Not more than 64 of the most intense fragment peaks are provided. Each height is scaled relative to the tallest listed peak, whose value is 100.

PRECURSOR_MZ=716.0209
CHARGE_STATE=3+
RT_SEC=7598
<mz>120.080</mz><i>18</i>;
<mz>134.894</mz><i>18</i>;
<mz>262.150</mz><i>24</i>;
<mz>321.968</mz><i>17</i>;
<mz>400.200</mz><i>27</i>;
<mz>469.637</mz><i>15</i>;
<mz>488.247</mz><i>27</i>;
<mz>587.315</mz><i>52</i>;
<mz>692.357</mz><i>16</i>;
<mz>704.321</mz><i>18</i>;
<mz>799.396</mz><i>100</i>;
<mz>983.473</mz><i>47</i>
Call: TGLSDAFMILNPSPDVPESR (high, 90%)
Calculated monoisotopic mass: 2145.0412 Da; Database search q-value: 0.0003; From protein: Plexin domain-containing protein 1 (PLXDC1, Q8IUK5)
Fragment matches:
- 120.080: imm. F
- 262.150: y2
- 400.200: y7^2
- 488.247: y4
- 587.315: y5
- 799.396: y7
- 983.473: y9

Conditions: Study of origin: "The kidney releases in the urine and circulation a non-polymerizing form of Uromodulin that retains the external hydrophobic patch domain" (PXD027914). organism=Homo sapiens. Sample conditions: material: urine; method: Orbitrap Exploris 480, FAIMS 3 compensation voltages, 180 min gradient. The enzyme used for digestion was trypsin. These are HCD spectra.